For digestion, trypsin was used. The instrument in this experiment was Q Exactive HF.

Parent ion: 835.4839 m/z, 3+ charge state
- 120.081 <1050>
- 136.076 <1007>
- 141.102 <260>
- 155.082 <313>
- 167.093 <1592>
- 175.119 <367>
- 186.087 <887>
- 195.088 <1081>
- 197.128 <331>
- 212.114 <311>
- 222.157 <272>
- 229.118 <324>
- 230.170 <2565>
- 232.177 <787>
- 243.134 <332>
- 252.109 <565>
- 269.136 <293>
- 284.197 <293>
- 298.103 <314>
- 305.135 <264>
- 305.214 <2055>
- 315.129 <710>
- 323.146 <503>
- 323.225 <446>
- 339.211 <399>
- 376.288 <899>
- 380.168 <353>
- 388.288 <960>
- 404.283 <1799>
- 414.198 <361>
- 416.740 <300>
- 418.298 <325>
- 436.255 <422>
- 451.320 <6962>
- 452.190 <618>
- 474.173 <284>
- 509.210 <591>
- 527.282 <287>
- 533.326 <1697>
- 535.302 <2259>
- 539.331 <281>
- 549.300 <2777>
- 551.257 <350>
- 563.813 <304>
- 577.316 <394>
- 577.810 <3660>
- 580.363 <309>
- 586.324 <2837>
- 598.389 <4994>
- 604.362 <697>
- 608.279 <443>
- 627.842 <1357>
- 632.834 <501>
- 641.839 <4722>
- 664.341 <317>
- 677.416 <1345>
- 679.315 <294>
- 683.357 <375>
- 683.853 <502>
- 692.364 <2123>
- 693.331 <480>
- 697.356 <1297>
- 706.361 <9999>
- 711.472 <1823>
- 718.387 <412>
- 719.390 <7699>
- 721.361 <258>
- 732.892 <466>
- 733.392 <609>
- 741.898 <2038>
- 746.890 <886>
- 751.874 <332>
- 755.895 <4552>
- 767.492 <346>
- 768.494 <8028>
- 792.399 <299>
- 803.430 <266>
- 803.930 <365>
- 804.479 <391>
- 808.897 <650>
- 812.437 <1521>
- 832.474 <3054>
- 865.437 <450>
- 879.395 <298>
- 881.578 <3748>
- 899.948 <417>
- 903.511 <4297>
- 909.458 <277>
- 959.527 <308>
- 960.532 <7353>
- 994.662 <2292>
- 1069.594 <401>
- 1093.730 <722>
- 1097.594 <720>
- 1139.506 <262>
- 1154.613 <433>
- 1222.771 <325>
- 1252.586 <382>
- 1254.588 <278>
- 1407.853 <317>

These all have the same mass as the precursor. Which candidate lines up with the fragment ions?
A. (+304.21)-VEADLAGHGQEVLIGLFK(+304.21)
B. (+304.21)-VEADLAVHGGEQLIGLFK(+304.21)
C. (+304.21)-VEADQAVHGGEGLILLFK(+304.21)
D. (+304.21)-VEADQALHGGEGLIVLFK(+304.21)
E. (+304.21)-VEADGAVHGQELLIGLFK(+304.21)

Candidate A: (+304.21)-VEADLAGHGQEVLIGLFK(+304.21).

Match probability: 0.99
Annotated peaks: imm(F) (120.081), int. GH-28 (167.093), int. GQ (186.087), int. GH (195.088), int. DL (229.118), int. GHG (252.109), int. LIG (284.197), whole tag (305.214), int. GQE (315.129), int. HGQ (323.146), a1 (376.288), int. GHGQ (380.168), b1 (404.283), int. GQEV (414.198), y1 (451.320), int. HGQE (452.190), b2 (533.326), b8^2 (549.300), b9^2 (577.810), y2 (598.389), b3 (604.362), b10-18^2 (632.834), b10^2 (641.839), b11-18^2 (697.356), b11^2 (706.361), y3 (711.472), b4 (719.390), b12-18^2 (746.890), b12^2 (755.895), y4 (768.494), b13-18^2 (803.430), b13-17^2 (803.930), a5 (804.479), b13^2 (812.437), b5 (832.474), y5 (881.578), b6 (903.511), b7 (960.532), y6 (994.662), a8 (1069.594), y7 (1093.730), b8 (1097.594), b9 (1154.613), y8 (1222.771), y10 (1407.853)